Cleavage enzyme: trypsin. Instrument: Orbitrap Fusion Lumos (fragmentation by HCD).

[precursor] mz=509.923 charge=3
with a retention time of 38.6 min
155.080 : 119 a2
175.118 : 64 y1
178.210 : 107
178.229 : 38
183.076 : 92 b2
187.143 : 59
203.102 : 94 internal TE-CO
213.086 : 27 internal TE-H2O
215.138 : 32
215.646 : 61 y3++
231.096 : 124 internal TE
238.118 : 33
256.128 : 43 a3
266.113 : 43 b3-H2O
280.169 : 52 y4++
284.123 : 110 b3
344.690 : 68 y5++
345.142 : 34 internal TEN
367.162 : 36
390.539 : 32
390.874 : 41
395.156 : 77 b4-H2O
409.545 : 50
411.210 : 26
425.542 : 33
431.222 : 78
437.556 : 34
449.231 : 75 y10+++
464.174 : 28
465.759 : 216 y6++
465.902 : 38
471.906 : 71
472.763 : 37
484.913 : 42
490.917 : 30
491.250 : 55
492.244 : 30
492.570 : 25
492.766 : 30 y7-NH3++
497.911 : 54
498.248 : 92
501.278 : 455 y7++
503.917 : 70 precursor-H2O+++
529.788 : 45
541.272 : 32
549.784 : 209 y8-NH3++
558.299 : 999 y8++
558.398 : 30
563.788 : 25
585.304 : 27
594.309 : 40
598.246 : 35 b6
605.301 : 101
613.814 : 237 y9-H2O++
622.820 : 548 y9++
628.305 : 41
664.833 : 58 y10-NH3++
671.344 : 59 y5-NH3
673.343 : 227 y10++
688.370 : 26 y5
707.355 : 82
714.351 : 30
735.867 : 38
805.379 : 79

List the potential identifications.
(pyro)-QATENAK(gg)EEVRR
Match probability: 0.99